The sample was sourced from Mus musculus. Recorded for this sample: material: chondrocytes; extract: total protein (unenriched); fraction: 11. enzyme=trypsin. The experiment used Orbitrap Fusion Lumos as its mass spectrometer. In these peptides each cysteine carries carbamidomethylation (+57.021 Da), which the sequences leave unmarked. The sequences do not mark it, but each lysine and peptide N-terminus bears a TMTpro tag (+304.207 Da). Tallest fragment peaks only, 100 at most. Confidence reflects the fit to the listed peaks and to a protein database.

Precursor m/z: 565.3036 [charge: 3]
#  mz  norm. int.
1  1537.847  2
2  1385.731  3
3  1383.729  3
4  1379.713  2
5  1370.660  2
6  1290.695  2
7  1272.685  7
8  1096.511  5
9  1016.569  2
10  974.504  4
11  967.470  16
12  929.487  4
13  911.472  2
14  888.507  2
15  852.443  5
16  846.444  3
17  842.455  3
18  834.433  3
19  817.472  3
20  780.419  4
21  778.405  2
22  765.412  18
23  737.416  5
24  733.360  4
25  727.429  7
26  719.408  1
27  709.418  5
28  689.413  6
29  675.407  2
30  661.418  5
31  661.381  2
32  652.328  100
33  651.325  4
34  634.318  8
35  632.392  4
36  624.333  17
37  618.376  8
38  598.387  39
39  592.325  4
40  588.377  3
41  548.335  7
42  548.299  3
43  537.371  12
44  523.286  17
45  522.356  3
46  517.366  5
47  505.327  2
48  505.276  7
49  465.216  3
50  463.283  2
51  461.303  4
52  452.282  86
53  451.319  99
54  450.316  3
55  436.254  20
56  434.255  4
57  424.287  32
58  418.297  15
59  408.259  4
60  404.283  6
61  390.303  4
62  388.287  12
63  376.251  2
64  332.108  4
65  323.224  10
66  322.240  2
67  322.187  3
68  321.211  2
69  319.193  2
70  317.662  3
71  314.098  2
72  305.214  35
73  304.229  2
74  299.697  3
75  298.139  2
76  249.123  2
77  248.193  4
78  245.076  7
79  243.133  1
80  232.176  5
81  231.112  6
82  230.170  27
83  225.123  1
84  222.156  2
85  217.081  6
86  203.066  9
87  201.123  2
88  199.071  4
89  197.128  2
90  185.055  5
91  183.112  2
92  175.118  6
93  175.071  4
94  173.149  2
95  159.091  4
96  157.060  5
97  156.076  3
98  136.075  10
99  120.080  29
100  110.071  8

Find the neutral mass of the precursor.
1692.889 Da = 3 × (m/z − 1.00728).

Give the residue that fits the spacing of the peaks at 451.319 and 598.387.
The match is phenylalanine (F): gap 147.068, residue mass 147.068.

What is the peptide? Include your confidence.
ALSEM(ox)DEFK (95%)

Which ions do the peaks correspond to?
imm(F) 120.080, y2^2 299.697, cleaved tag 305.214, b1 376.251, y1 451.319, y2 598.387, y3-18 709.418, y3 727.429, b5-18 834.433, y4 842.455, b5 852.443, b6 967.470, b7 1096.511

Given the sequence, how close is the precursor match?
Calculated m/z: 565.3036; error: 0.0 ppm.

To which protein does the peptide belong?
Dynein axonemal heavy chain 17 (Dnah17, Q69Z23), residues 3763 to 3771.

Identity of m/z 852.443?
The peak at m/z 852.443 is the ion b5, which here means the first 5 residues (ALSEM), charge 1+.